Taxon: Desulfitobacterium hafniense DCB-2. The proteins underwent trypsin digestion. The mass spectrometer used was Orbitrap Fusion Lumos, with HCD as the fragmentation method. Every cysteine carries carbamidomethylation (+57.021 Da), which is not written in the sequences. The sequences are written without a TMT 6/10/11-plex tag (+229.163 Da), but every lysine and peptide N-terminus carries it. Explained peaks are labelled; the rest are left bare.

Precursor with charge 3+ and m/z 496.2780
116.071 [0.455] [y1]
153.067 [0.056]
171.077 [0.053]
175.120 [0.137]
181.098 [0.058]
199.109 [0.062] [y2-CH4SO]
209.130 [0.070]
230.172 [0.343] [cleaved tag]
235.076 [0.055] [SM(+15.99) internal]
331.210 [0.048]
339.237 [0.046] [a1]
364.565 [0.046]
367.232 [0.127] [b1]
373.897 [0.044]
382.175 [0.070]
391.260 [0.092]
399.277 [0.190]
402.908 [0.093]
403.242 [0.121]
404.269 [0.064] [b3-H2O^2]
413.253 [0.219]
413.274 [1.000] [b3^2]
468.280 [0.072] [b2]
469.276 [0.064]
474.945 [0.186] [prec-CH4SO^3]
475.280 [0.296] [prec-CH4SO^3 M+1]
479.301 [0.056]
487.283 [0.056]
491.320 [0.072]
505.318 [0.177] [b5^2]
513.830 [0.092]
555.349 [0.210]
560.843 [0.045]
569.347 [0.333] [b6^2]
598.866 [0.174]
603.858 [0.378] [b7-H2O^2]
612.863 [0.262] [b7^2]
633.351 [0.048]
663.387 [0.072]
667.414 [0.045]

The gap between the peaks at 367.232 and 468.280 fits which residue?
That is a gap of 101.048, so it matches threonine (T) (residue mass 101.048).

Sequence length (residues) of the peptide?
Its length is 9 residues.

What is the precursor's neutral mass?
The value is 1485.812 Da, the product of (m/z − 1.00728) and 3.

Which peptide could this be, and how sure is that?
HTKPSQSM(+15.99)P [0.98]

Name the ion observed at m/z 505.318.
At m/z 505.318: b5^2, corresponding to the first 5 residues (HTKPS), charge 2+.

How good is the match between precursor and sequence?
m/z calculated: 496.2745. Resulting error: +7.1 ppm.

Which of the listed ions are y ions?
y1.